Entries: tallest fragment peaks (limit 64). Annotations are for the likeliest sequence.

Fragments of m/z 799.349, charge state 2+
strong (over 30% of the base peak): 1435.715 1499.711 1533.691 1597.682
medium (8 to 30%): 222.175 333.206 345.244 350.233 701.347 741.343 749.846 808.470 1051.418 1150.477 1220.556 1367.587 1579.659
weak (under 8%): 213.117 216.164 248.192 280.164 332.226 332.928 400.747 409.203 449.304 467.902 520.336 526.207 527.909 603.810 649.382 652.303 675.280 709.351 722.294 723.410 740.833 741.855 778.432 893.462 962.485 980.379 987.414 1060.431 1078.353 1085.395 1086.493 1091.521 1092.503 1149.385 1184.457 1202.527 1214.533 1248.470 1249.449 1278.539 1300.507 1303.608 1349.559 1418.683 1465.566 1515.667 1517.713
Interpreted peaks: {"216.164": "b2-CH4SO", "222.175": "y2", "280.164": "b2", "333.206": "y3-NH3", "350.233": "y3", "409.203": "b3", "449.304": "y4", "520.336": "y5", "526.207": "b9-H3PO4++", "649.382": "y6", "722.294": "b6-H3PO4", "778.432": "y7", "893.462": "y8", "962.485": "y9-H3PO4", "980.379": "b8-H3PO4", "1051.418": "b9-H3PO4", "1060.431": "y9", "1078.353": "b8", "1085.395": "b9-CH4SO", "1091.521": "y10-H3PO4", "1149.385": "b9", "1150.477": "b10-H3PO4", "1184.457": "b10-CH4SO", "1220.556": "y11-H3PO4", "1248.470": "b10", "1278.539": "b11-H3PO4", "1300.507": "y11-H2O", "1349.559": "b12-H3PO4", "1367.587": "y12-H3PO4", "1465.566": "y12", "1597.682": "precursor"}
First choice: K[Label:2H(4)]M[Oxidation]EES[Phospho]DEEAVQAK[Label:2H(4)]
Confidence: 0.99
Also possible: nothing close
PTMs: a SILAC label on K1, oxidation on M2, phosphorylation on S5 and a SILAC label on K13
Molecular formula: C60H93[2H]8N16O30PS
Monoisotopic mass: 1596.6830 Da
Share of listed intensity explained: 38%
Cleavages seen: 11 of 12
Source protein: Lysine-specific demethylase 2A (KDM2A, Q9Y2K7)
Protein positions: 688-700
Taxon: Homo sapiens
Order taken from the database: A12-K13

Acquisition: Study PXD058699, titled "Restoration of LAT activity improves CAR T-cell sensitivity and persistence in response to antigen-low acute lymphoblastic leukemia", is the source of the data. Sample organism: Homo sapiens. The digesting enzyme was trypsin. Which instrument? Q Exactive HF-X. Where isotope peaks gave a fragment's charge, it was converted to its singly charged m/z.